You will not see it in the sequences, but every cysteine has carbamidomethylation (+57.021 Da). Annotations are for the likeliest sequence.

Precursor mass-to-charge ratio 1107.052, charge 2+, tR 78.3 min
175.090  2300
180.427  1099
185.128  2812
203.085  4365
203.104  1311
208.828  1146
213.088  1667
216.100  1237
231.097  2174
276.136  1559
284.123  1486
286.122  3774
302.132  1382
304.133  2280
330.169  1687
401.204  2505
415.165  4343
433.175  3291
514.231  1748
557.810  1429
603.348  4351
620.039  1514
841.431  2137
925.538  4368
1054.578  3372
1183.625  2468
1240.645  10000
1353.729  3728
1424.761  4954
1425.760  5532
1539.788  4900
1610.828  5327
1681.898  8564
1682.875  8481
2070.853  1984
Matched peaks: 175.090 a2; 185.128 y1; 203.085 b2; 203.104 int. TE-28; 213.088 int. TE-18; 231.097 int. TE; 276.136 a3; 284.123 int. ATE-18; 286.122 b3-18; 302.132 int. ATE; 304.133 b3; 330.169 int. TEV; 401.204 int. ATEV; 415.165 b4-18; 433.175 b4; 514.231 b5-18; 603.348 y5; 841.431 y15^2; 925.538 y7; 1054.578 y8; 1183.625 y9; 1240.645 y10; 1353.729 y11; 1424.761 y12; 1425.760 y12 13C; 1539.788 y13; 1610.828 y14
Best hit: MATEVAADALGEEWK(+8.01)GYVVR(+10.01) - 99%
Modifications: a heavy SILAC label on K15 and a heavy SILAC label on R20; Chemical formula: C85[13C]12H151N19[15N]6O31S; Intensity explained: 78%; Cleavages seen: 14 of 19; Order taken from the database: M1-A2, W14-K15, G16-V19

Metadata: Taxon: Homo sapiens. SILAC labelling (light naive, heavy SBP-eIF4A1); streptavidin pulldown from lysates; pulldowns pooled; LC-MS/MS on Q Exactive. Experimental condition: strain: HEK293; material: cells; extract: streptavidin pulldown; silac mix: light naive cells vs heavy SBP-tagged eIF4A1-expressing cells. Protease for the digest: trypsin. MS/MS acquired on Q Exactive.